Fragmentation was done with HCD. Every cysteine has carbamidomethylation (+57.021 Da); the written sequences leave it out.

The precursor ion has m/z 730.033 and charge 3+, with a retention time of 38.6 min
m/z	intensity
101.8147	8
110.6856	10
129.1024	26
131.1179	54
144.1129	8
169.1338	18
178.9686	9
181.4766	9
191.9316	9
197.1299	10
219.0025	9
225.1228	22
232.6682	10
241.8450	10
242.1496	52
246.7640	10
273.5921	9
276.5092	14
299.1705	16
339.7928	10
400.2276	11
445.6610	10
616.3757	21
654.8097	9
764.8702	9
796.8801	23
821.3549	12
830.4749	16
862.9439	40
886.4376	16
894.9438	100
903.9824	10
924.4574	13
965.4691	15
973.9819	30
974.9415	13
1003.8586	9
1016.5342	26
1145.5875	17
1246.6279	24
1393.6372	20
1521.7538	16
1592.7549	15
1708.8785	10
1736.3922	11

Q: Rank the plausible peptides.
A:
1. LQGTPVAQM[Oxidation]TEDAVDAERLK (high)

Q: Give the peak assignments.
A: 129.1024 [y1-H2O] | 169.1338 [int PV-CO] | 197.1299 [int PV] | 225.1228 [b2-NH3] | 242.1496 [b2] | 299.1705 [b3] | 616.3757 [y5] | 796.8801 [y14++] | 830.4749 [y7] | 862.9439 [y16-CH4SO++] | 886.4376 [y16-NH3++] | 894.9438 [y16++] | 924.4574 [b9-H2O] | 965.4691 [y18-NH3++] | 973.9819 [y18++] | 1016.5342 [y9] | 1145.5875 [y10] | 1246.6279 [y11] | 1592.7549 [y14]

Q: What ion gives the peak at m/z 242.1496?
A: Ion: b2. m/z: 242.1496. Corresponds to the first 2 residues (LQ), charge 1+.

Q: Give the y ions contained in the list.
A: y5, y7, y9, y10, y11, y14, y16 and y18.

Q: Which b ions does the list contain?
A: b2 and b3.